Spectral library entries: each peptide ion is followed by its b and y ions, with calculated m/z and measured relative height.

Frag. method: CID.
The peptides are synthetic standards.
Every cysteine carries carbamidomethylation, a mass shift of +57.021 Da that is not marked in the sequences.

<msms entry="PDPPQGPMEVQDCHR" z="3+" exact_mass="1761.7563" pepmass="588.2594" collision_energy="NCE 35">
<mz>175.12 213.09 294.12 310.14 312.18 358.15 407.19 407.68 472.21 472.21 535.25 537.73 592.27 614.76 689.33 715.29 727.32 775.85 794.83 814.36 820.37 833.36 943.41 949.41 1048.48 1074.45 1228.52 1291.56</mz>
<height>0.01 0.06 0.01 0.01 0.01 0.01 0.01 0.02 0.02 0.02 0.03 0.01 0.01 0.04 0.01 0.03 0.14 1.00 0.01 0.01 0.01 0.03 0.01 0.01 0.01 0.01 0.01 0.01</height>
<assignment>"y_1" "b_2" "y_4^2" "b_3" "y_2" "y_5^2" "b_4" "y_6^2" "y_7^2" "y_3" "b_5" "y_8^2" "b_6" "y_10^2" "b_7" "y_5" "y_12^2" "y_13^2" "b_14^2" "y_6" "b_8" "y_14^2" "y_7" "b_9" "b_10" "y_8" "y_10" "b_12"</assignment>
</msms>

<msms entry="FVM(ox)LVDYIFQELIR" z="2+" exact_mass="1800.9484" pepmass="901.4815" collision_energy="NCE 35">
<mz>288.20 394.18 401.29 507.26 530.33 541.31 606.33 648.35 658.39 721.36 778.41 805.46 827.95 884.42 918.54 997.51 1081.60 1144.57 1196.63 1272.63 1295.70 1401.68 1408.78 1514.76 1555.82 1627.84 1654.89</mz>
<height>0.12 0.16 0.12 0.17 0.32 0.04 0.25 0.04 0.31 0.13 0.16 0.56 0.29 0.37 0.26 0.33 0.31 0.18 1.00 0.14 0.19 0.07 0.11 0.17 0.03 0.19 0.01</height>
<assignment>"y_2" "b_3" "y_3" "b_4" "y_4" "y_8^2" "b_5" "y_10^2" "y_5" "b_6" "y_12^2" "y_6" "y_13^2" "b_7" "y_7" "b_8" "y_8" "b_9" "y_9" "b_10" "y_10" "b_11" "y_11" "b_12" "y_12" "b_13" "y_13"</assignment>
</msms>

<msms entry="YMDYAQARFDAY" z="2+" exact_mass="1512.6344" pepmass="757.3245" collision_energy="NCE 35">
<mz>253.12 295.11 368.15 410.14 471.23 500.22 515.21 573.20 610.27 631.27 644.24 666.79 671.31 675.79 742.35 772.30 843.33 870.41 941.45 999.44 1104.51 1146.50 1219.54 1261.53 1332.57 1350.58</mz>
<height>0.09 0.10 0.02 0.33 0.01 0.03 0.11 0.08 0.02 0.28 0.29 1.00 0.44 0.06 0.36 0.12 0.16 0.53 0.45 0.41 0.25 0.14 0.48 0.26 0.10 0.02</height>
<assignment>"y_2" "b_2" "y_3" "b_3" "y_8^2" "b_8^2" "y_4" "b_4" "y_10^2" "b_10^2" "b_5" "b_11^2" "y_5" "y_11^2" "y_6" "b_6" "b_7" "y_7" "y_8" "b_8" "y_9" "b_9" "y_10" "b_10" "b_11" "y_11"</assignment>
</msms>

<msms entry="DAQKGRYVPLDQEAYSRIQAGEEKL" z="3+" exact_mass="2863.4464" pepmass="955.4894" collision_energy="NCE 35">
<mz>315.13 389.24 410.21 443.22 444.25 500.25 508.27 518.28 522.30 564.81 565.81 575.30 622.33 646.34 647.34 656.35 682.86 686.35 747.38 750.88 774.40 786.39 811.41 819.41 867.93 868.93 887.48 918.48 925.47 973.99 989.49 1015.53 1023.53 1043.58 1046.03 1110.06 1128.62 1130.62 1145.58 1174.09 1183.11 1211.62 1238.61 1243.64 1275.67 1293.68 1303.14 1364.72 1367.18 1371.70 1493.76 1500.74 1571.78 1621.82 1734.84 1946.98</mz>
<height>0.01 0.04 0.02 0.01 0.01 0.01 0.01 0.01 0.02 0.01 0.01 0.05 0.08 0.08 0.03 0.02 0.05 0.01 0.01 0.02 0.06 0.04 0.21 0.03 0.09 0.11 0.05 0.50 0.02 0.06 0.14 0.01 0.01 0.04 0.16 0.44 0.12 0.09 0.34 0.18 0.02 0.07 0.84 0.34 0.01 0.11 1.00 0.09 0.01 0.03 0.02 0.04 0.01 0.01 0.01 0.01</height>
<assignment>"b_3" "y_3" "b_7^2" "b_4" "y_8^2" "b_5" "b_9^2" "y_4" "y_9^2" "b_10^2" "y_10^2" "y_5" "b_11^2" "y_6" "y_11^2" "b_6" "y_12^2" "b_12^2" "y_13^2" "b_13^2" "y_7" "b_14^2" "y_14^2" "b_7" "b_15^2" "y_15^2" "y_8" "b_8" "y_16^2" "y_17^2" "b_17^2" "b_9" "y_18^2" "y_9" "b_18^2" "b_19^2" "b_10" "y_10" "b_20^2" "b_21^2" "y_20^2" "y_21^2" "b_22^2" "b_11" "y_22^2" "y_11" "b_23^2" "y_12" "b_24^2" "b_12" "y_13" "b_13" "b_14" "y_14" "b_15" "y_17"</assignment>
</msms>

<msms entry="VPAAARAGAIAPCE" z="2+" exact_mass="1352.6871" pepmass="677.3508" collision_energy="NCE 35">
<mz>197.13 268.17 308.09 319.19 339.20 383.22 405.14 410.24 476.18 508.25 523.81 566.34 579.29 589.27 603.82 627.82 637.38 660.30 694.40 717.32 765.44 788.36 878.52 944.46 949.56 1015.50 1046.61 1086.54 1157.57 1206.64 1254.63</mz>
<height>0.01 0.01 0.09 0.01 0.01 0.01 0.67 0.01 0.35 0.01 0.02 0.04 0.01 0.05 0.13 0.10 0.03 0.05 0.03 0.01 0.06 0.02 0.50 0.03 1.00 0.03 0.01 0.02 0.02 0.01 0.01</height>
<assignment>"b_2" "b_3" "y_2" "b_7^2" "b_4" "b_9^2" "y_3" "b_5" "y_4" "y_10^2" "b_12^2" "b_6" "y_12^2" "y_5" "b_13^2" "y_13^2" "b_7" "y_6" "b_8" "y_7" "b_9" "y_8" "b_10" "y_9" "b_11" "y_10" "b_12" "y_11" "y_12" "b_13" "y_13"</assignment>
</msms>

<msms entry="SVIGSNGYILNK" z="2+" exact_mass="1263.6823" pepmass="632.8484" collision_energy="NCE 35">
<mz>187.11 261.16 300.19 354.21 357.21 374.24 411.23 444.25 454.75 483.26 487.32 539.80 558.29 589.33 615.31 650.39 707.41 778.37 821.45 891.46 908.48 965.51 1004.54 1078.59 1118.58</mz>
<height>0.02 0.06 0.05 0.01 0.03 0.13 0.01 0.02 0.01 0.01 0.07 1.00 0.02 0.01 0.07 0.02 0.07 0.03 0.06 0.08 0.07 0.28 0.05 0.12 0.03</height>
<assignment>"b_2" "y_2" "b_3" "y_6^2" "b_4" "y_3" "y_7^2" "b_5" "y_8^2" "y_9^2" "y_4" "y_10^2" "b_6" "y_11^2" "b_7" "y_5" "y_6" "b_8" "y_7" "b_9" "y_8" "y_9" "b_10" "y_10" "b_11"</assignment>
</msms>

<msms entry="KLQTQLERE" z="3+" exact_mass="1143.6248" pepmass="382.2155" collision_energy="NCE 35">
<mz>121.60 148.06 152.58 185.63 217.11 236.15 242.19 273.65 300.18 304.16 337.68 356.72 388.20 421.24 433.20 452.23 471.29 499.29 508.77 546.29 599.35 674.35 712.44 775.39 903.45</mz>
<height>0.01 0.02 0.01 0.01 0.02 0.05 0.06 0.23 0.35 0.13 0.08 0.24 0.14 0.05 0.69 0.06 0.12 0.07 0.04 1.00 0.29 0.01 0.02 0.01 0.01</height>
<assignment>"b_2^2" "y_1" "y_2^2" "b_3^2" "y_3^2" "b_4^2" "b_2" "y_4^2" "b_5^2" "y_2" "y_5^2" "b_6^2" "y_6^2" "b_7^2" "y_3" "y_7^2" "b_4" "b_8^2" "y_8^2" "y_4" "b_5" "y_5" "b_6" "y_6" "y_7"</assignment>
</msms>

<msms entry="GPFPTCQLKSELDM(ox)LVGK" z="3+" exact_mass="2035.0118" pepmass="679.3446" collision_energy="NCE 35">
<mz>204.13 208.65 302.15 303.20 339.68 396.22 399.20 416.29 500.25 504.26 515.26 563.32 568.30 623.30 624.85 660.28 688.88 737.36 788.34 791.43 810.87 819.42 867.42 867.94 901.42 916.95 920.48 990.00 1007.51 1029.52 1116.55 1135.60 1245.59 1248.69 1734.88</mz>
<height>0.01 0.01 0.04 0.01 0.01 0.01 0.01 0.01 0.01 0.01 0.01 0.02 0.02 0.02 0.01 0.05 0.01 0.02 0.01 0.03 0.01 0.03 0.01 1.00 0.02 0.01 0.01 0.01 0.02 0.01 0.01 0.01 0.01 0.01 0.01</height>
<assignment>"y_2" "y_4^2" "b_3" "y_3" "y_6^2" "y_7^2" "b_4" "y_4" "b_5" "y_9^2" "b_9^2" "y_5" "y_10^2" "b_11^2" "y_11^2" "b_6" "y_12^2" "b_13^2" "b_7" "y_7" "b_14^2" "y_14^2" "b_15^2" "y_15^2" "b_8" "b_16^2" "y_8" "y_17^2" "y_9" "b_9" "b_10" "y_10" "b_11" "y_11" "y_15"</assignment>
</msms>

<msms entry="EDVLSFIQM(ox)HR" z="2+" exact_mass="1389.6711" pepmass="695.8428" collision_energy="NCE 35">
<mz>245.08 312.18 344.15 350.68 424.22 457.23 459.21 467.73 524.27 544.26 573.81 587.27 608.79 631.32 700.36 804.41 847.42 932.47 934.46 1047.54 1079.51 1146.61 1216.57 1261.64</mz>
<height>0.11 0.11 0.25 0.02 0.04 0.07 0.29 0.17 0.35 0.12 0.71 0.67 0.04 0.19 0.06 0.08 0.60 0.13 1.00 0.19 0.04 0.02 0.12 0.01</height>
<assignment>"b_2" "y_2" "b_3" "y_5^2" "y_6^2" "b_4" "y_3" "y_7^2" "y_8^2" "b_5" "y_9^2" "y_4" "b_10^2" "y_10^2" "y_5" "b_7" "y_6" "b_8" "y_7" "y_8" "b_9" "y_9" "b_10" "y_10"</assignment>
</msms>

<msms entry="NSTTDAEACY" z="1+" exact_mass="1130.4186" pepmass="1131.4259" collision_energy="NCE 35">
<mz>342.11 404.18 413.15 519.20 542.19 590.24 613.23 719.28 728.26 790.32 829.30 930.35 950.35 1017.38</mz>
<height>0.06 0.03 0.05 0.12 0.09 0.13 0.21 0.64 0.17 0.89 0.20 0.19 1.00 0.08</height>
<assignment>"y_2" "b_4" "y_3" "b_5" "y_4" "b_6" "y_5" "b_7" "y_6" "b_8" "y_7" "y_8" "b_9" "y_9"</assignment>
</msms>

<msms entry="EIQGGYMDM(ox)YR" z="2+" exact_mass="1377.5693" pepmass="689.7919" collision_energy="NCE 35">
<mz>243.13 338.18 366.15 371.19 428.21 447.68 476.19 485.22 485.24 504.70 568.73 600.24 625.27 648.30 731.29 779.34 894.35 894.37 951.37 1008.39 1041.40 1136.45 1204.46 1249.53</mz>
<height>0.04 0.15 0.01 0.10 0.04 0.02 0.01 0.18 0.18 0.02 1.00 0.56 0.05 0.14 0.86 0.05 0.36 0.36 0.30 0.92 0.02 0.12 0.03 0.03</height>
<assignment>"b_2" "y_2" "y_5^2" "b_3" "b_4" "y_6^2" "y_7^2" "y_3" "b_5" "y_8^2" "y_9^2" "y_4" "y_10^2" "b_6" "y_5" "b_7" "y_6" "b_8" "y_7" "y_8" "b_9" "y_9" "b_10" "y_10"</assignment>
</msms>